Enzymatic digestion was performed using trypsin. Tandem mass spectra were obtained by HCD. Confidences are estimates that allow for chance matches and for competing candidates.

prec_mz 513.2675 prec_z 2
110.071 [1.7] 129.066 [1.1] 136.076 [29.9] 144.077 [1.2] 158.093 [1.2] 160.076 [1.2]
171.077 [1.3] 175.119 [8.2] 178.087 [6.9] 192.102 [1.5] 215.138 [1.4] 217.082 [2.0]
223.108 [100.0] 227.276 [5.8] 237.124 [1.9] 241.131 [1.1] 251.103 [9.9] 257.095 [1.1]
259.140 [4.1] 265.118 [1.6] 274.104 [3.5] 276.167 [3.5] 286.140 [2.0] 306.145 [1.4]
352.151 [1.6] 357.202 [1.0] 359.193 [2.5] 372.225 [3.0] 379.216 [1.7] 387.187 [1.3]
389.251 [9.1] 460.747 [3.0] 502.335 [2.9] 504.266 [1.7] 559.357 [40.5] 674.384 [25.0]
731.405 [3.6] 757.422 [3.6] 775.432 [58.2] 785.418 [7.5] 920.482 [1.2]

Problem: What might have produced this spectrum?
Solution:
- SYTDGLLTR, 99%

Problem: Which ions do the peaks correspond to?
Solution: 136.076 -> Imm-Y; 158.093 -> y1-NH3; 175.119 -> y1; 215.138 -> int. LT; 217.082 -> int. TD; 223.108 -> a2; 237.124 -> int. YT-CO; 251.103 -> b2; 259.140 -> y2-NH3; 265.118 -> int. YT; 274.104 -> int. TDG; 276.167 -> y2; 286.140 -> int. DGL; 352.151 -> b3; 372.225 -> y3-NH3; 379.216 -> y7-H2O++; 387.187 -> int. TDGL; 389.251 -> y3; 460.747 -> y8-H2O++; 502.335 -> y4; 504.266 -> p-H2O++; 559.357 -> y5; 674.384 -> y6; 757.422 -> y7-H2O; 775.432 -> y7; 920.482 -> y8-H2O